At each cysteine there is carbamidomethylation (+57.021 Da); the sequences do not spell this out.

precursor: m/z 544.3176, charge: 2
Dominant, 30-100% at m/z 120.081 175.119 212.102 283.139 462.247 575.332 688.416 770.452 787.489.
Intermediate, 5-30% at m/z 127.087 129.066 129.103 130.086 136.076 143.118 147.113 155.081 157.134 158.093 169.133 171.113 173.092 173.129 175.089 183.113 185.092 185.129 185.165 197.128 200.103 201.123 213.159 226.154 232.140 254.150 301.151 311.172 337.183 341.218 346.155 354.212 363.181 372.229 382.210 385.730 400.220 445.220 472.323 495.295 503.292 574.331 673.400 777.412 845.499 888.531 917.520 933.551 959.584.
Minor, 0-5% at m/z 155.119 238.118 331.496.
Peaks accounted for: 175.119 [y1 +R]; 363.181 [y3 +GM]; 462.247 [y4 +V]; 575.332 [y5 +L]; 688.416 [y6 +L]; 787.489 [y7 +V]; 888.531 [y8 +T]; 959.584 [y9 +A]; 129.066 [b2 +AG]; 200.103 [b3 +A]; 301.151 [b4 +T]; 400.220 [b5 +V]; 158.093 [y1-NH3]; 346.155 [y3-NH3]; 445.220 [y4-NH3]; 770.452 [y7-NH3]; 385.730 [y7-NH3 2+]; 283.139 [b4-H2O]; 382.210 [b5-H2O]; 495.295 [b6-H2O]; 155.081 [int AT-H2O]; 173.092 [int AT]; 173.129 [int TV-CO]; 183.113 [int TV-H2O]; 185.165 [int VL-CO]; 201.123 [int TV]; 213.159 [int VL]
Sequence: AGATVLLVGMR
Chance of being right: 0.99
Mods: none
Precursor mass error: -1.2 ppm
Backbone bonds with an ion: 8 of 10
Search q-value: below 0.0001
From protein: Acyl-CoA thioesterase (Rmet_1881, Q1LM66)
Protein positions: 142-152
Taxon: Cupriavidus metallidurans
Observed mass: 1086.621 Da

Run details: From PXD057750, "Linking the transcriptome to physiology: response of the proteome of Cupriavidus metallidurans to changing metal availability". The sample was taken from Cupriavidus metallidurans CH34. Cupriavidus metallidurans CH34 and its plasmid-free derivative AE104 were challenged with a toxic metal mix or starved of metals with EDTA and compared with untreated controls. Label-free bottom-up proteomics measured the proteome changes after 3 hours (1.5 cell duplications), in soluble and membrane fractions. Experimental condition: medium: Tris-buffered mineral salt medium with sodium gluconate. Proteolysis: trypsin. Instrument used: Orbitrap Exploris 480. Fragmentation used: HCD.